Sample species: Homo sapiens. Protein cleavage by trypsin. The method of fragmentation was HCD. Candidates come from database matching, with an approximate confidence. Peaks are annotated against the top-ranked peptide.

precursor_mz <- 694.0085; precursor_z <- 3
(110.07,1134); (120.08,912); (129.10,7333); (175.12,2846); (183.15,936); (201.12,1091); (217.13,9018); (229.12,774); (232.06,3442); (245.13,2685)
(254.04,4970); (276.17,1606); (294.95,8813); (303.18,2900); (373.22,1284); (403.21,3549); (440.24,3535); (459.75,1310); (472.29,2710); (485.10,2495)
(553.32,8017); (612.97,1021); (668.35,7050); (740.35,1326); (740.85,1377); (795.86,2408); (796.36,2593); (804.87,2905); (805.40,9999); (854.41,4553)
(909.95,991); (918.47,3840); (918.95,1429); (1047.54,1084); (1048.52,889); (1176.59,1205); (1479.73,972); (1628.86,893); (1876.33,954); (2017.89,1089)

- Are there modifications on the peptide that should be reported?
  Modifications to report: none.

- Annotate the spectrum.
  175.12 -> y1, 303.18 -> y2, 440.24 -> y3, 553.32 -> y4, 668.35 -> y5, 403.21 -> y6 2+, 459.75 -> y7 2+, 1047.54 -> y8, 1176.59 -> y9, 740.35 -> y12 2+, 804.87 -> y13 2+, 854.41 -> y14 2+, 245.13 -> b2, 373.22 -> b3, 472.29 -> b4, 795.86 -> y13-H2O 2+, 796.36 -> y13-NH3 2+, 909.95 -> y15-NH3 2+, 217.13 -> a2, 201.12 -> VE-CO internal, 229.12 -> VE internal, 276.17 -> FK internal, 110.07 -> immonium H, 120.08 -> immonium F, 740.85 -> y12 2+ iso1

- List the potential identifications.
  PFKVETSDEEIHDLHQR
Conf.: firm
Competing matches: none found

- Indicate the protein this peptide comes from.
  Epoxide hydrolase 1 (EPHX1, P07099), residues 50 to 66.

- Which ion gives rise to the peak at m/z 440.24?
  The peak at m/z 440.24 is the ion y3, which here means the last 3 residues (HQR), charge 1+.